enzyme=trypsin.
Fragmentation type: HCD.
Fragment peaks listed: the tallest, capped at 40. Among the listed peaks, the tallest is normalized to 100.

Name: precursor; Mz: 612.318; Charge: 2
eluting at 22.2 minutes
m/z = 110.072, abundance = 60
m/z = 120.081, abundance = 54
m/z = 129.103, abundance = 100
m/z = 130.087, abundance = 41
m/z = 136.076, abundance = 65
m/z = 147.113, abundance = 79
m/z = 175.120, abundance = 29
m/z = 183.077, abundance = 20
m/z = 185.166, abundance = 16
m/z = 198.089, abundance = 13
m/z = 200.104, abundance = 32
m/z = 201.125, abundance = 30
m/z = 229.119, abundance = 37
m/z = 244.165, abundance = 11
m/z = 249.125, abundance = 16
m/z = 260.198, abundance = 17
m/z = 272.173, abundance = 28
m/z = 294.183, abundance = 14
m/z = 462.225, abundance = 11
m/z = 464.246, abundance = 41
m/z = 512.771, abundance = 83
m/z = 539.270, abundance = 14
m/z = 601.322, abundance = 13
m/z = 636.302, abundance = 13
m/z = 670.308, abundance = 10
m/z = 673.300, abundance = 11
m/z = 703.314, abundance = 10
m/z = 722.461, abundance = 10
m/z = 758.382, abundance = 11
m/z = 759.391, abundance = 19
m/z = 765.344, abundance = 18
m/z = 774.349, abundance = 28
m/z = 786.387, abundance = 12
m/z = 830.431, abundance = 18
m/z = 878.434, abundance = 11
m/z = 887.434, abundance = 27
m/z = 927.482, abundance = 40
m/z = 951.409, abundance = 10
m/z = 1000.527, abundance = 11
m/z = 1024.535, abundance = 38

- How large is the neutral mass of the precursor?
  Neutral mass: 1222.621 Da; formula: (m/z − 1.00728) × 2.

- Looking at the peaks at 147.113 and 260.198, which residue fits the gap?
  The two peaks differ by 113.085; this matches leucine or isoleucine (L/I), residue mass 113.084.

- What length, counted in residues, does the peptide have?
  12 amino acid residues.

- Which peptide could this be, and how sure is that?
  AQPPAASPDELK - 99%

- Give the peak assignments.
  147.113 → y1 +K
260.198 → y2 +L
601.322 → y5 +PDE
759.391 → y7 +AS
830.431 → y8 +A
927.482 → y9 +P
464.246 → y9++
1024.535 → y10 +P
512.771 → y10++
200.104 → b2 +AQ
129.103 → y1-H2O
130.087 → y1-NH3
183.077 → b2-NH3

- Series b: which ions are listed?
  b2.

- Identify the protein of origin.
  monodehydroascorbate reductase (NADH) (A0A3B6I1X3), residues 414 to 425 (other genes whose proteins hold it: 1).